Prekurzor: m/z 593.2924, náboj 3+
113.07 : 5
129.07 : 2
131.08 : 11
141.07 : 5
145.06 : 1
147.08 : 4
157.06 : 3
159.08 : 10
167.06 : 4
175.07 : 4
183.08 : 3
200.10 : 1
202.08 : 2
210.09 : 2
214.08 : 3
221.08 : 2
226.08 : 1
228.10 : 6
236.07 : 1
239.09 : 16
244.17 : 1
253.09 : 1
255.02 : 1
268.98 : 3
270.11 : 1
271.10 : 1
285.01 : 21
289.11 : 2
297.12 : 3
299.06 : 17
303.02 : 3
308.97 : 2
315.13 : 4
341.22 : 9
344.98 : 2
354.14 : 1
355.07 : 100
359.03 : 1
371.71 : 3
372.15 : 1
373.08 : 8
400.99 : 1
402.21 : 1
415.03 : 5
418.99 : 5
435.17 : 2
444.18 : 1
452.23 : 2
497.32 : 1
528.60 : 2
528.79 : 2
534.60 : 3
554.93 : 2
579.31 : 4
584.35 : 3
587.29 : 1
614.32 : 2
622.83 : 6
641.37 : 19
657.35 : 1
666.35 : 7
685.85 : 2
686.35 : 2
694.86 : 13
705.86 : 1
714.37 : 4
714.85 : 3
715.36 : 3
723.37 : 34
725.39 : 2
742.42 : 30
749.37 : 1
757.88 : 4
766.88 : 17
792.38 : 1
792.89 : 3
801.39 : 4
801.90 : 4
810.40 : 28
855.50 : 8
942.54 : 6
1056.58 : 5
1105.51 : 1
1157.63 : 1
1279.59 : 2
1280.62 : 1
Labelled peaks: 131.08: a2; 141.07: b2-18; 145.06: int. SG; 147.08: int. SS-28; 157.06: int. SS-18; 159.08: b2; 175.07: int. SS; 202.08: int. NS; 228.10: b3-18; 244.17: y2; 289.11: int. SSGG; 315.13: b4-18; 341.22: y3; 371.71: y7^2; 372.15: b5-18; 402.21: int. TGSR; 497.32: y4; 528.79: y10^2; 579.31: y11^2; 584.35: y5; 587.29: parent-18^3; 614.32: y12-17^2; 622.83: y12^2; 641.37: y6; 657.35: y13-18^2; 666.35: y13^2; 685.85: y14-18^2; 686.35: y14-18^2 iso1; 694.86: y14^2; 714.37: y15-18^2; 714.85: y15-17^2; 715.36: y15-17^2 iso1; 723.37: y15^2; 725.39: y7-17; 742.42: y7; 757.88: y16-18^2; 766.88: y16^2; 801.39: y17-18^2; 801.90: y17-18^2 iso1; 810.40: y17^2; 855.50: y8; 942.54: y9; 1056.58: y10; 1157.63: y11
Possible peptides:
#1 GTSSGGSSTNSLTGSRPPK [high]
PTMs: none | Formula: C70H120N24O30 | Bonds covered: 16 of 18 | Protein: Early estrogen-induced gene 1 protein (EEIG1, Q5T9C2) | Organism: Homo sapiens | Precursor neutral mass: 1776.855 Da | Residues whose order the peaks leave open: G1-T2, P18-K19

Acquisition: The sample was taken from Homo sapiens. Method used for fragmentation: HCD.